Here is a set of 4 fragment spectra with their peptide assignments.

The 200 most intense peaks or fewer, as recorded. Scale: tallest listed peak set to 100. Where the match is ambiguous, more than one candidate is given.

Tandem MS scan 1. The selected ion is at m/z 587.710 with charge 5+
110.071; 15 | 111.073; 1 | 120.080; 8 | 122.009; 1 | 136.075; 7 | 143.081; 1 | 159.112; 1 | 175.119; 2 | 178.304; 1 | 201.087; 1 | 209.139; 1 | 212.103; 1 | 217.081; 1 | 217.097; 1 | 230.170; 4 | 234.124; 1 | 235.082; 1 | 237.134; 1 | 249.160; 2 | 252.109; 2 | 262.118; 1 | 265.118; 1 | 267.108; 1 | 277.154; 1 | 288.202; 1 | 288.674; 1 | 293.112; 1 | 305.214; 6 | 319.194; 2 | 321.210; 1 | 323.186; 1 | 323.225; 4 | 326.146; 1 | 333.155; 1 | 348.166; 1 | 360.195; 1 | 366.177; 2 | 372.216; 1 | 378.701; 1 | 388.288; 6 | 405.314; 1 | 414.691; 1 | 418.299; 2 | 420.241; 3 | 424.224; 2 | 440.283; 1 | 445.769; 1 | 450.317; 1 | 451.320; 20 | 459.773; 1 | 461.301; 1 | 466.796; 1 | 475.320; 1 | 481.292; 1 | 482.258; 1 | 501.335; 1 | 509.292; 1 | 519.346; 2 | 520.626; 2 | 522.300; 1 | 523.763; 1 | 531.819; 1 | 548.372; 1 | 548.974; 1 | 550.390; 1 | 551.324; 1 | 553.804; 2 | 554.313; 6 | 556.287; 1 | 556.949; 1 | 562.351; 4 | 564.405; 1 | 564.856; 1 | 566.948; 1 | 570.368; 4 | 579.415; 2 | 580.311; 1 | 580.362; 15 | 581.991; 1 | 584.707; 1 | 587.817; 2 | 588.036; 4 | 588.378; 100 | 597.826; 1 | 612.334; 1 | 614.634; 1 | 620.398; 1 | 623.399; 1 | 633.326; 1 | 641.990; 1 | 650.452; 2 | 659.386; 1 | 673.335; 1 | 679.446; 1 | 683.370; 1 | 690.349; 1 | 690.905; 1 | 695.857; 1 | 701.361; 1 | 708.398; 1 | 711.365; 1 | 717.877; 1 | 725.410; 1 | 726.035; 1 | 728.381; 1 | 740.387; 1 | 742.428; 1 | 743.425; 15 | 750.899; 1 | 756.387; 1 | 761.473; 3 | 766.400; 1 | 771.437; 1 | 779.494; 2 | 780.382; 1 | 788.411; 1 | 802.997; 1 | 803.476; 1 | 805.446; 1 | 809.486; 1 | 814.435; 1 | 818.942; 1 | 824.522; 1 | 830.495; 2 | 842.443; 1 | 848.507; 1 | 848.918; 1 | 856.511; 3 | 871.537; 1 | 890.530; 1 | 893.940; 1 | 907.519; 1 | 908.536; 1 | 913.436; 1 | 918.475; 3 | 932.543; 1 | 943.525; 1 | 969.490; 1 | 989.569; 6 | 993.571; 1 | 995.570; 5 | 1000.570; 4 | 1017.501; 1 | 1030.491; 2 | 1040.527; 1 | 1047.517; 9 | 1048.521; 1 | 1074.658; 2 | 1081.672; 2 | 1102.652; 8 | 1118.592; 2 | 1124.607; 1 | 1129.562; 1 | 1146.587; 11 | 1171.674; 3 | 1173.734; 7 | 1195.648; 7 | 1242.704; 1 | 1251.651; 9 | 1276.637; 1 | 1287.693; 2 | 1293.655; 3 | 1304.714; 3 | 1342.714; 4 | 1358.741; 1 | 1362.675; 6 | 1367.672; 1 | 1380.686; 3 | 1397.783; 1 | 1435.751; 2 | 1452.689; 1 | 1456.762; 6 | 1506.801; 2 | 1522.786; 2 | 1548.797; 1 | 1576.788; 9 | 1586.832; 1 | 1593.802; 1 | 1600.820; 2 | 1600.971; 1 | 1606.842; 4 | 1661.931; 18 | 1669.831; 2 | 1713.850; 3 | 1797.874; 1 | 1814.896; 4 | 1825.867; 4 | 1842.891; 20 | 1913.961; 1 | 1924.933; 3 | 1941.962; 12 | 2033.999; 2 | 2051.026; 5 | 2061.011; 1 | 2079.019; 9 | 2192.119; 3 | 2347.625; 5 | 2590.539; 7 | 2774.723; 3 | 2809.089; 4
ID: [+304.2071]-DRTQIAIC[+45.9877]PNNHEVHIYEK[+304.2071] (highly likely)
Assignments: 110.071 H immonium; 111.073 H immonium isotope; 136.075 Y immonium; 209.139 int. VH-28; 212.103 int. PN; 237.134 int. VH; 249.160 int. IY-28; 252.109 int. NH; 265.118 int. YE-28; 267.108 int. HE; 277.154 int. IY; 288.674 b2(2+); 293.112 int. YE; 305.214 tag ion; 326.146 int. PNN; 348.166 int. HEV-18; 366.177 int. HEV; 372.216 y3(2+); 420.241 b1; 451.320 y1; 459.773 b5(2+); 562.351 y2-18; 580.362 y2; 659.386 b3-18; 725.410 y3-18; 728.381 y9-17(2+); 743.425 y3; 780.382 b11-17(2+); 805.446 b4; 842.443 y11(2+); 848.918 b12-17(2+); 856.511 y4; 913.436 b13-17(2+); 989.569 b6; 993.571 y5; 1074.658 a7; 1102.652 b7; 1129.562 y16(2+); 1251.651 b8; 1358.741 y8; 1548.797 a11; 1576.788 b11; 1586.832 y10; 1713.850 b12; 1814.896 a13; 1825.867 b13-17; 1842.891 b13; 1913.961 a14; 1924.933 b14-17; 1941.962 b14; 2051.026 a15; 2061.011 b15-18; 2079.019 b15; 2192.119 b16

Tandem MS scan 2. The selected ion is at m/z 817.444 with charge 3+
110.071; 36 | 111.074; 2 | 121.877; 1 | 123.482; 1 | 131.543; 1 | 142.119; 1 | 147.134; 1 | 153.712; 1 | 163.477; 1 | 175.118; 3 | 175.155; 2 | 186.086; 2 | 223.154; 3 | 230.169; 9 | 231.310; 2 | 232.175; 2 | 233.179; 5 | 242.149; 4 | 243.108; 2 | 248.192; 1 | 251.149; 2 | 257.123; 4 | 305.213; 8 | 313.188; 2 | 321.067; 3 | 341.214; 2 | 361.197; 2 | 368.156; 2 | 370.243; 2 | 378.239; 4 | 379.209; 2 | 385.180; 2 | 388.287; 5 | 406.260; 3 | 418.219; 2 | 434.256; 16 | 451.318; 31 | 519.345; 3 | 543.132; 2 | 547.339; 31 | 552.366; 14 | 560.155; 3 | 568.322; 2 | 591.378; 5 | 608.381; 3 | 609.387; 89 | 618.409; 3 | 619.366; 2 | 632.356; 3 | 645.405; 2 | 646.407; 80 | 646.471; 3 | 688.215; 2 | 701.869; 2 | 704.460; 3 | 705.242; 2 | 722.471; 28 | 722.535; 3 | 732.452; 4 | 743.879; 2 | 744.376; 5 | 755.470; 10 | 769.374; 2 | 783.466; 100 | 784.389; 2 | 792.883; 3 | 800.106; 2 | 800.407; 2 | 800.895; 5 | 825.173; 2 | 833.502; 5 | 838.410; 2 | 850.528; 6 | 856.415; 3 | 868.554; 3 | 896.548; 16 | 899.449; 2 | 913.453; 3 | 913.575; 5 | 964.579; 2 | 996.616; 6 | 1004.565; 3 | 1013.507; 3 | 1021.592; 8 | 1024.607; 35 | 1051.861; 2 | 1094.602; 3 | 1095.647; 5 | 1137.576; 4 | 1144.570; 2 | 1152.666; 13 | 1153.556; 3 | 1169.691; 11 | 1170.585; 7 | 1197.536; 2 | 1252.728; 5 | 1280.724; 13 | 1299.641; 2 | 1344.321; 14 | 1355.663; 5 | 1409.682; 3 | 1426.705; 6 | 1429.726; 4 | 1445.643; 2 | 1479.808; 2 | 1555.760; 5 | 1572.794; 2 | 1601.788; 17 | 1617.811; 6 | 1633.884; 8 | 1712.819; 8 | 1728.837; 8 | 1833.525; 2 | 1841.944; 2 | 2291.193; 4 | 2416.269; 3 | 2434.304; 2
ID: [+304.2071]-EIVHIQAGQC[+45.9877]GNQIGTK[+304.2071] (highly likely)
Assignments: 110.071 H immonium; 111.074 H immonium isotope; 186.086 int. GQ; 223.154 int. HI-28; 242.149 int. IQ; 243.108 int. NQ; 251.149 int. HI; 257.123 int. QAG; 305.213 tag ion; 313.188 int. IQA; 321.067 int. C[+45.9877]GN; 379.209 int. HIQ; 385.180 int. QAGQ; 406.260 a1; 434.256 b1; 451.318 y1; 519.345 a2; 547.339 b2; 552.366 y2; 568.322 b8-17(2+); 591.378 y3-18; 609.387 y3; 618.409 a3; 632.356 b9-17(2+); 646.407 b3; 704.460 y4-18; 722.471 y4; 743.879 b11(2+); 755.470 a4; 769.374 y12-17(2+); 783.466 b4; 800.895 b12(2+); 833.502 y5-17; 850.528 y5; 856.415 b13-17(2+); 868.554 a5; 896.548 b5; 964.579 y6; 996.616 a6; 1004.565 y7-17; 1021.592 y7; 1024.607 b6; 1095.647 b7; 1152.666 b8; 1153.556 y8-17; 1170.585 y8; 1252.728 a9; 1280.724 b9; 1355.663 y10; 1409.682 y11-17; 1426.705 y11; 1429.726 b10; 1728.837 b13

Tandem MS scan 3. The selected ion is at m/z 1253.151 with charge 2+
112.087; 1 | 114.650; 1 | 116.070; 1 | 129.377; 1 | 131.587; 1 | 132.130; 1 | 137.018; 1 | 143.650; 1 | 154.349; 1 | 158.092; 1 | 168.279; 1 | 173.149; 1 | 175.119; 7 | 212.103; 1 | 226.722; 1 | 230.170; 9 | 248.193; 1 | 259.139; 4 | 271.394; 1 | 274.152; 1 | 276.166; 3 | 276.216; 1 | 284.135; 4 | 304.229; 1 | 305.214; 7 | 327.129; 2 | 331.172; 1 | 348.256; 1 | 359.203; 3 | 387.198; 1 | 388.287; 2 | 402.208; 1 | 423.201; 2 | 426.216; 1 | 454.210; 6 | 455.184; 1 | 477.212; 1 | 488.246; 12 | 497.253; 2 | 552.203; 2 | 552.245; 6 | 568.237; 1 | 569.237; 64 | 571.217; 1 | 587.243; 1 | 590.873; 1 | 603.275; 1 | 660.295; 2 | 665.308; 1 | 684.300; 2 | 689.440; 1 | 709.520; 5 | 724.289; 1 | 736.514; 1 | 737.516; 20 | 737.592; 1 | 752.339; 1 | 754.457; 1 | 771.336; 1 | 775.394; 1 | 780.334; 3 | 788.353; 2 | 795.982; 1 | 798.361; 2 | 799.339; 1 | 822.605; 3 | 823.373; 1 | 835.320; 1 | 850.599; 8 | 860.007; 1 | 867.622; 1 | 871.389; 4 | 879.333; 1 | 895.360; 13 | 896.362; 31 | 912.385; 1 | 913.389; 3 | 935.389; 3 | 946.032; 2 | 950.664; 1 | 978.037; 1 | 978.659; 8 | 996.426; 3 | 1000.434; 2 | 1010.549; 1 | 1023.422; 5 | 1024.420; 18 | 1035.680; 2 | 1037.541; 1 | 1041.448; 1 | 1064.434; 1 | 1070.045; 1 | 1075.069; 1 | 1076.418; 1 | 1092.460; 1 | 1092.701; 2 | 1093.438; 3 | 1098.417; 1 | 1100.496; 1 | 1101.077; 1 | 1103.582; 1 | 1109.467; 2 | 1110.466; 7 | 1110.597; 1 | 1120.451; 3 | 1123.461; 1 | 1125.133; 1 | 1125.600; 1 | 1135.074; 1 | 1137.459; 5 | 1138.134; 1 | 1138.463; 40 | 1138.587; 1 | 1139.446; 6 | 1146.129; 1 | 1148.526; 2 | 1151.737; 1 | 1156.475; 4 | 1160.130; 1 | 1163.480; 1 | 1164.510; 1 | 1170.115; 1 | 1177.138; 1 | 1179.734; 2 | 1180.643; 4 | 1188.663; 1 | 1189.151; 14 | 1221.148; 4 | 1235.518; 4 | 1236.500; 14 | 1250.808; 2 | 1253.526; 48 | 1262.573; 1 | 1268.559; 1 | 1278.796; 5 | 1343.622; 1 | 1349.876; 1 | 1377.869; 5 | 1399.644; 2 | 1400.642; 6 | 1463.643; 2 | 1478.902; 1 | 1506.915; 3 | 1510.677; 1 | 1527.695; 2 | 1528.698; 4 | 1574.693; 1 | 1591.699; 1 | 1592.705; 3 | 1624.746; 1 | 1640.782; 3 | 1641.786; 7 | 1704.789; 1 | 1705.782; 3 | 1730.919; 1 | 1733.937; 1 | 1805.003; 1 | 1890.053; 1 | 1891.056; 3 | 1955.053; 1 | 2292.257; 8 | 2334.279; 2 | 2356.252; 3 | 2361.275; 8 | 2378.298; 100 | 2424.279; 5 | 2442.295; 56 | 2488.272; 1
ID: [+304.2071]-K[+304.2071]IQGGSVVEM[+15.9949]QGDEM[+15.9949]TR (highly likely)
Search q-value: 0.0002
Assignments: 112.087 R-17 immonium; 158.092 y1-17; 175.119 y1; 259.139 y2-17; 276.166 y2; 305.214 tag ion; 359.203 y3-64; 423.201 y3; 488.246 y4-64; 552.245 y4; 603.275 y5-64; 660.295 y6-64; 689.440 b8(2+); 709.520 a1; 724.289 y6; 737.516 b1; 788.353 y7-64; 822.605 a2; 835.320 y7-17; 850.599 b2; 935.389 y8-64; 950.664 a3; 978.659 b3; 1035.680 b4; 1064.434 y9-64; 1092.701 b5; 1151.737 a6; 1179.734 b6; 1221.148 p-64(2+); 1250.808 a7; 1262.573 y11-64; 1278.796 b7; 1349.876 a8; 1377.869 b8; 1463.643 y14-64; 1506.915 b9; 1591.699 y15-64; 1704.789 y16-64; 1890.053 b13-64; 1891.056 b13-64 isotope

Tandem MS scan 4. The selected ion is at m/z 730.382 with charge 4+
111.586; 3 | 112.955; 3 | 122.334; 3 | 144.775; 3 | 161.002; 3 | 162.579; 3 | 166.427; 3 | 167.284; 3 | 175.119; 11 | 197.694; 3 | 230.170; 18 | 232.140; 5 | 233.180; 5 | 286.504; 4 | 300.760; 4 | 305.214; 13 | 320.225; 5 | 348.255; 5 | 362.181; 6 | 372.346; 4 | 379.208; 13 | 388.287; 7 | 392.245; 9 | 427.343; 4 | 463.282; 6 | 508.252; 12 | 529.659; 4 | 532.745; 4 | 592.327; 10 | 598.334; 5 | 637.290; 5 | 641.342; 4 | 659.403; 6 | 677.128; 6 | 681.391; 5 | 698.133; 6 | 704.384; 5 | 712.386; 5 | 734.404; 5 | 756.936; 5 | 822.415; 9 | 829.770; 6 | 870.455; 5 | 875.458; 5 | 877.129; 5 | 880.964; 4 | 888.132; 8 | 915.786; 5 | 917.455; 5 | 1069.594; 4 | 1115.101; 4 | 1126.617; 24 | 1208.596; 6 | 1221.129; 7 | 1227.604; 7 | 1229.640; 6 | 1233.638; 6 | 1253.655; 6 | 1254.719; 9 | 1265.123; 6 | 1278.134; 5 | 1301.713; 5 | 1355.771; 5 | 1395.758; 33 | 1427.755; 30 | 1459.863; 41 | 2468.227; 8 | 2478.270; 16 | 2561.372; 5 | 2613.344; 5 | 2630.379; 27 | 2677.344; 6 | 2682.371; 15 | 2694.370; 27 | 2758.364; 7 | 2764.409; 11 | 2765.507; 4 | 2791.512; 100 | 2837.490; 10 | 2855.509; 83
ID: [+304.2071]-SAETEK[+304.2071]EM[+15.9949]ATM[+15.9949]K[+304.2071]EEFGR (highly likely)
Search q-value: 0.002
Assignments: 175.119 y1; 232.140 y2; 305.214 tag ion; 362.181 y3-17; 379.208 y3; 392.245 b1; 463.282 b2; 508.252 y4; 592.327 b3; 637.290 y5; 822.415 b5; 1069.594 y6; 1254.719 b6

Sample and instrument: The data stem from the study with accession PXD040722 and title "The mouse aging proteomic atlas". Biological source: Mus musculus. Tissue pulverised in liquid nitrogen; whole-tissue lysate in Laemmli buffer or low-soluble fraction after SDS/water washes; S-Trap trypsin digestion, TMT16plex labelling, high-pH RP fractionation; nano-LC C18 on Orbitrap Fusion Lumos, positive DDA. Digestion was done with trypsin. Acquisition was done on Orbitrap Fusion Lumos.